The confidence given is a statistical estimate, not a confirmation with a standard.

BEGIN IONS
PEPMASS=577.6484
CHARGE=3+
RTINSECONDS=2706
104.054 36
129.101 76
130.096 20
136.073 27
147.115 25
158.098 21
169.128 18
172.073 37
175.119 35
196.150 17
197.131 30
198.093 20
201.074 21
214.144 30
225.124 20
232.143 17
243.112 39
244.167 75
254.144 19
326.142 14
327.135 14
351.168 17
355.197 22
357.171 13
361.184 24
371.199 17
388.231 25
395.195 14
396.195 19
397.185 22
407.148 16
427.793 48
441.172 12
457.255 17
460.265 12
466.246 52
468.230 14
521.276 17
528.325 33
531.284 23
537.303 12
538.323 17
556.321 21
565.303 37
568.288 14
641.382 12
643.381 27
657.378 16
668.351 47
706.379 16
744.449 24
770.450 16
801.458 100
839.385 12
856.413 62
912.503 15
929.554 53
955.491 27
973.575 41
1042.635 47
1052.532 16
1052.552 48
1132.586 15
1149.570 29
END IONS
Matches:
- RDGKVIENIGIYEPK 90%
PTMs: none
Monoisotopic mass: 1729.9363 Da
Mass error: -7.5 ppm
Explained intensity: 21%
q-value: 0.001
Organism: Corynebacterium glutamicum
Assigned peaks:
Imm-Y 136.073
y1 147.115
y2 244.167
y3-H2O 355.197
b4 457.255
a5 528.325
b5-H2O 538.323
b5 556.321
y6 706.379
y7-H2O 801.458
b8 912.503
Probable second peptide in the scan: QIGNAVPPVGMHAVGER (3+, m/z 577.97): y1 175.119, y3 361.184, y6 668.351, y8 856.413, y10 1052.532

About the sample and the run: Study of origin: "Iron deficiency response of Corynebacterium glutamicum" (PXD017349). The sample is from Corynebacterium glutamicum ATCC 13032. Sample details: strain: ATCC 13032; genotype: wild type; material: cells; medium: glucose minimal medium; time: late exponential phase; treatment: regular iron; dose: 36 µM iron. Enzyme used for proteolysis: trypsin. Analysis was carried out on TripleTOF 6600.